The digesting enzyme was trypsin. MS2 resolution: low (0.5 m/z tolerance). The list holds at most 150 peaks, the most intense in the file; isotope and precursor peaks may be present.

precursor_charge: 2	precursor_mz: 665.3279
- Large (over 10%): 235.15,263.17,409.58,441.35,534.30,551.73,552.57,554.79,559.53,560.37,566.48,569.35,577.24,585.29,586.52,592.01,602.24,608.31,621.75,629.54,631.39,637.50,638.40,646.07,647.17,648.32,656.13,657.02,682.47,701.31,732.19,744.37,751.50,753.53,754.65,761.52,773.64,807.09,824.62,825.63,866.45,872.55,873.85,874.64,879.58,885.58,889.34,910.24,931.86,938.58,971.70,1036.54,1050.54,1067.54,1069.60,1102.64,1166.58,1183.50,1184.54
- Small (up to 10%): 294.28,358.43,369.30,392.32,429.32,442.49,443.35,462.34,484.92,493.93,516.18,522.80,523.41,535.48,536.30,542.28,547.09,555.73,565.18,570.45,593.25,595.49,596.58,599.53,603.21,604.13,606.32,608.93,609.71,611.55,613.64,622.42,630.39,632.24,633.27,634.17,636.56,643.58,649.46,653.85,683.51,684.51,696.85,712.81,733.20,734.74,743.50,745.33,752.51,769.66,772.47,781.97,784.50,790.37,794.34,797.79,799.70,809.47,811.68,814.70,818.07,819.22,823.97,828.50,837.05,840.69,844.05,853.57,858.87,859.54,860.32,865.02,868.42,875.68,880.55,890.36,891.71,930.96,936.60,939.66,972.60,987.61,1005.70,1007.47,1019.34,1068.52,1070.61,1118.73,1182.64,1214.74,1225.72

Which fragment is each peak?
294.28 y2 +FK | 441.35 y3 +F | 569.35 y4 +Q | 682.47 y5 +L | 753.53 y6 +A | 824.62 y7 +A | 938.58 y8 +N | 1067.54 y9 +E | 534.30 y9++ | 1214.74 y10 +F | 263.17 b2 +DF | 392.32 b3 +E | 577.24 b5 +NA | 1036.54 b9 | 1050.54 y9-NH3 | 744.37 b7-NH3 | 1166.58 b10-NH3 | 235.15 a2 | 656.13 precursor-H2O++ | 442.49 y3 iso1 | 570.45 y4 iso1 | 683.51 y5 iso1 | 745.33 b7-NH3 iso1 | 754.65 y6 iso1 | 825.63 y7 iso1 | 939.66 y8 iso1 | 1068.52 y9 iso1

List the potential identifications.
DFENAALQFFK (firm, 99%)

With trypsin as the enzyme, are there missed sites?
None.

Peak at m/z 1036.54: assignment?
m/z 1036.54 = b9; the first 9 residues (DFENAALQF), charge 1+.

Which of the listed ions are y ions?
y2, y3, y4, y5, y6, y7, y8, y9 and y10.